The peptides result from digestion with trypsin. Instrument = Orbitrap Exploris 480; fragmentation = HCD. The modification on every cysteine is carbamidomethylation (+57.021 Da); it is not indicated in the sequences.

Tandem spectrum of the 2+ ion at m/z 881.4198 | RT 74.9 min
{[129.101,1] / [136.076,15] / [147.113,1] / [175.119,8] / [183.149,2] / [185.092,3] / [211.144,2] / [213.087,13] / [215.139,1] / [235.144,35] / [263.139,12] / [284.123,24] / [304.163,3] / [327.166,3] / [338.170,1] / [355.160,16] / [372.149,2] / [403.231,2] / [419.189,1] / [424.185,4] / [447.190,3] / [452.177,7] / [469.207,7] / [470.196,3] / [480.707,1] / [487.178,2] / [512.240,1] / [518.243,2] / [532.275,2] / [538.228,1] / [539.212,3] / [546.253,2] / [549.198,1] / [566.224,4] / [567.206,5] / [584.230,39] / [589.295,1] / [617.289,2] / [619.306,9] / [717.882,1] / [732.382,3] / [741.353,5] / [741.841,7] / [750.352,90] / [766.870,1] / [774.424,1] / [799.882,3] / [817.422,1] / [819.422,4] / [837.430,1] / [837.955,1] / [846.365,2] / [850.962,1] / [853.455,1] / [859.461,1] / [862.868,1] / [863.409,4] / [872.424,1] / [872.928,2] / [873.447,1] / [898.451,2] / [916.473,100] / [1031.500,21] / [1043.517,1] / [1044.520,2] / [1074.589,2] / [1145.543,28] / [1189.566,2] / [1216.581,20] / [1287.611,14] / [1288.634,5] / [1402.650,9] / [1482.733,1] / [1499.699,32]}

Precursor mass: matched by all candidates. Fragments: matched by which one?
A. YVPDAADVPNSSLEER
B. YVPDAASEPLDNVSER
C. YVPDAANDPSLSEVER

(C)
Counting the matched b and y ions gives 12 for A, 13 for B and 20 for C.

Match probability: 99%
Labelled peaks:
mz,ion
175.119,y1
304.163,y2
403.231,y3
532.275,y4
619.306,y5
732.382,y6
819.422,y7
916.473,y8
1031.500,y9
1145.543,y10
1216.581,y11
1287.611,y12
1402.650,y13
1499.699,y14
750.352,y14(2+)
799.882,y15(2+)
263.139,b2
546.253,b5
617.289,b6
846.365,b8
898.451,y8-H2O
741.353,y14-H2O(2+)
741.841,y14-NH3(2+)
235.144,a2
589.295,a6
872.424,prec-H2O(2+)
185.092,internal PS
213.087,internal PD
284.123,internal PDA
355.160,internal PDAA
372.149,internal DAAN
469.207,internal PDAAN
584.230,internal PDAAND
136.076,immonium Y
872.928,prec-H2O(2+)+i